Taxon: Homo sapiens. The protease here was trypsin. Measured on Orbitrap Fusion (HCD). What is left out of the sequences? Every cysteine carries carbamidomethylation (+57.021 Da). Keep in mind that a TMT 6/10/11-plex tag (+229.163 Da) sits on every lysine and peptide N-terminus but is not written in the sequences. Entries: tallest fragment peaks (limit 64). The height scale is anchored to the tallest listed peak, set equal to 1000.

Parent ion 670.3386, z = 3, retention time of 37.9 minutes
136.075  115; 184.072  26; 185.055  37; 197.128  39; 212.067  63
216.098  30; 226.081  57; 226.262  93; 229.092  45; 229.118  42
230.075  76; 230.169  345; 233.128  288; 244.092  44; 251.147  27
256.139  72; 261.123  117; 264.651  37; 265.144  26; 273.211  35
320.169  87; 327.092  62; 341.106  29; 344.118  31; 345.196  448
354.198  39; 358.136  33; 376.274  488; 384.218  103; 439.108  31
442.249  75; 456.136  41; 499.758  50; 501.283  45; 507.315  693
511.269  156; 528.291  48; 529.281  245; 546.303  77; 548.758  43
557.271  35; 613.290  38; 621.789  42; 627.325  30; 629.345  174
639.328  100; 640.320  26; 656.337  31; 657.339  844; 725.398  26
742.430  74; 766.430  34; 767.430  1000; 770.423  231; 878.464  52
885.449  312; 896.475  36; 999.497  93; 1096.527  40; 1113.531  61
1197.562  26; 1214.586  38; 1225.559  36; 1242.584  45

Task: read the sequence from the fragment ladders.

A neutral mass of 2007.994 Da follows from the precursor at m/z 670.3386 with charge 3+.

y ions read from the C-terminal end; the starting point is water plus a proton (19.018):
y1 376.274: +357.256 = K(+229.16)
y2 507.315: +131.041 = M
y4 767.430: +260.115 = a mass that would fit L/I + M(+15.99), or P + Y
y5 896.475: +129.045 = E
Gap between the last y ion and the whole peptide (MH+): 1112.53 = residues left unassigned

In the b series, reading runs from the N-terminus and begins at a proton (1.007):
b1 345.196: +344.189 = D with the terminal +229.16
b2 442.249: +97.053 = P
b3 529.281: +87.032 = S
b4 657.339: +128.058 = Q
b5 770.423: +113.084 = L/I
b6 885.449: +115.026 = D
b7 999.497: +114.048 = N
b8 1113.531: +114.034 = N
b9 1242.584: +129.053 = E

From these steps alone: DPSQLDNNE(260.115 Da)MK. L = Leu or Ile.

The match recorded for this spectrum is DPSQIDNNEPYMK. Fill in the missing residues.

The gap of 260.115 is PY, calculated 260.116.
Whole peptide: calculated 2007.998 Da, measured 2007.994.

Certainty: 99%
Peak identities: {"imm(Y)": 136.075, "int SQ": 216.098, "int NE-H2O": 226.081, "int NN": 229.092, "int ID": 229.118, "int DN": 230.075, "cleaved tag": 230.169, "int PY-CO": 233.128, "int NE": 244.092, "int PY": 261.123, "int DNN": 344.118, "b1": 345.196, "int NNE": 358.136, "y1": 376.274, "y4²⁺": 384.218, "b2": 442.249, "a3": 501.283, "y2": 507.315, "b3-H2O": 511.269, "b3": 529.281, "a4": 629.345, "b4-H2O": 639.328, "b4": 657.339, "a5": 742.430, "y4": 767.430, "b5": 770.423, "y5-H2O": 878.464, "b6": 885.449, "y5": 896.475, "b7": 999.497, "b8": 1113.531, "a9": 1214.586, "b9-NH3": 1225.559, "b9": 1242.584}